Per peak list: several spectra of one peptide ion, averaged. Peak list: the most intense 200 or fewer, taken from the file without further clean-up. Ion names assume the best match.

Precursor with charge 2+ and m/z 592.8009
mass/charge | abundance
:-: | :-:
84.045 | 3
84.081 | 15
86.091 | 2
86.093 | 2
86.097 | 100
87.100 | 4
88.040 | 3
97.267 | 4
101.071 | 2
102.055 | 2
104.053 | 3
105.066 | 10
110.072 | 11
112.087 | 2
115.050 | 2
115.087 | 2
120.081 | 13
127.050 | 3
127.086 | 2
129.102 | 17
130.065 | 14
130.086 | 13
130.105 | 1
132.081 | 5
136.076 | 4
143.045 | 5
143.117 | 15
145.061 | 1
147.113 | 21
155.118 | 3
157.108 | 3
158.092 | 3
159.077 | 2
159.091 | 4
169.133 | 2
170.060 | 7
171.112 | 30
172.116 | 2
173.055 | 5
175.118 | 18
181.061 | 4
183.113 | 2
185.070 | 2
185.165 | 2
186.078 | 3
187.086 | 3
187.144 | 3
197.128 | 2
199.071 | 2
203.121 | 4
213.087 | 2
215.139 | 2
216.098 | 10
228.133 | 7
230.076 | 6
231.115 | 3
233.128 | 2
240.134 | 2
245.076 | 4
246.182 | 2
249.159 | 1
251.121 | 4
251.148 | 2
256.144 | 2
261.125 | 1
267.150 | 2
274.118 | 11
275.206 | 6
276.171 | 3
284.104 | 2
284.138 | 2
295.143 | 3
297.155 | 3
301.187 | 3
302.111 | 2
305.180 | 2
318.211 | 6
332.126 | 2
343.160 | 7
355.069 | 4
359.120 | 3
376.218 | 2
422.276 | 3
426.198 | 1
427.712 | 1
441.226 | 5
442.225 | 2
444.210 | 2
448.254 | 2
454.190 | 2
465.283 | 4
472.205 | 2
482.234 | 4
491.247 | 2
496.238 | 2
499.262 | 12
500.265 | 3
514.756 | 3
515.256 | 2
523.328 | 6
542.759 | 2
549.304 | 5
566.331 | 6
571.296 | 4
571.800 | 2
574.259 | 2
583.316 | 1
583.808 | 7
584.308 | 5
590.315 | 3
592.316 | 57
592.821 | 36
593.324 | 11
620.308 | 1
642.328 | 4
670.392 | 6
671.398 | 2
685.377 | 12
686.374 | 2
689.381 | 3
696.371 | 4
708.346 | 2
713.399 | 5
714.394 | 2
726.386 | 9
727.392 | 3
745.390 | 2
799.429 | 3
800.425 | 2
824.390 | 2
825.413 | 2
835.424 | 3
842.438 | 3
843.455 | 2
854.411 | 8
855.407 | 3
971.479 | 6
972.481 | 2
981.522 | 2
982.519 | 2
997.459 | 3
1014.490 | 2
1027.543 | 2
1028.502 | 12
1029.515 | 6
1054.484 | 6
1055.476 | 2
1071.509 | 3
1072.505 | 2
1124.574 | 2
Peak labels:
ion	m/z
y(1)	147.113
y(2)	318.211
y(3)	465.283
y(4)	566.331
y(5)	713.399
y(6)	842.438
y(8)	1014.490
y(9)	1071.509
b(2)	171.112
b(3)	228.133
b(4)	343.160
b(5)	472.205
y(1)-H2O	129.102
y(1)-NH3	130.086
y(2)-NH3	301.187
y(3)-NH3	448.254
y(4)-NH3	549.304
y(5)-NH3	696.371
y(6)-NH3	825.413
y(8)-NH3	997.459
y(9)-NH3	1054.484
b(5)-H2O	454.190
a(2)	143.117
a(5)	444.210
int(GG)	115.050
int(GD-CO)	145.061
int(GD)	173.055
int(GGD)	230.076
int(DE)	245.076
int(GGDE)	359.120
imm(E-H2O)	84.045
imm(K-NH3)	84.081
imm(L/I)	86.097
imm(D)	88.040
imm(E)	102.055
imm(F)	120.081
imm(L/I) iso1	87.100
y(1)-H2O iso1	130.105
b(2) iso1	172.116
y(5) iso1	714.394
y(6) iso1	843.455
y(9)-NH3 iso1	1055.476
y(9) iso1	1072.505
Candidate sequences:
1) LGGDEFTFK(carb)K (almost certain)
PTMs: carbamylation on K9
Elemental formula: C54H81N13O17
Theoretical neutral mass: 1183.5873 Da
Share of listed intensity explained: 41%
Order not fixed by the main ion series: none

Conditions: The biological material was derived from Escherichia coli. Fragment ions were generated by HCD.